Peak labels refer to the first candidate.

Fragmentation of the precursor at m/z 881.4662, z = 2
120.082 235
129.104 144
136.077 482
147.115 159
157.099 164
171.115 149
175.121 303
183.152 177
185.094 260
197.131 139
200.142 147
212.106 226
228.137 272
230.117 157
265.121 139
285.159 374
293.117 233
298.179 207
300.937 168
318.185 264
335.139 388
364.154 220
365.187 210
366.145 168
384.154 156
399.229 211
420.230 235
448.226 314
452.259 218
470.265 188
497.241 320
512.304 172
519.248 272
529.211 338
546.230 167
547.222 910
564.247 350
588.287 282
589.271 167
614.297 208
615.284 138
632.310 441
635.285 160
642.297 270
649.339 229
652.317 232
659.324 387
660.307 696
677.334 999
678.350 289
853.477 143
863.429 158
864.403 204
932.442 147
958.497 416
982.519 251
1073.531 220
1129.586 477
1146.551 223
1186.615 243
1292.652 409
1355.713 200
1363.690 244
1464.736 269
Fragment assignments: y1 (175.121) | y4 (512.304) | y7 (853.477) | y8 (982.519) | y9 (1129.586) | y10 (1292.652) | y11 (1363.690) | y12 (1464.736) | b2 (185.094) | b3 (298.179) | b4 (399.229) | b5 (470.265) | b5-H2O (452.259) | a2 (157.099) | immonium F (120.082) | immonium Y (136.077)
Ranking:
  SPITAYFENNLSLHR | very likely, 90%
Formula: C79H120N22O24
Calculated monoisotopic mass: 1760.8846 Da
From protein: Ribosome biogenesis GTPase YqeH (yqeH, A0AB35FXV2)
Taxon: Leuconostoc gelidum
Order taken from the database: S1-P2, N9-L11, S12-H14

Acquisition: Sample conditions: material: bacterial cells; medium: meat simulation medium; time: exponential growth phase. The peptides come from proteins digested with trypsin. Which instrument and fragmentation? Q Exactive HF-X and HCD.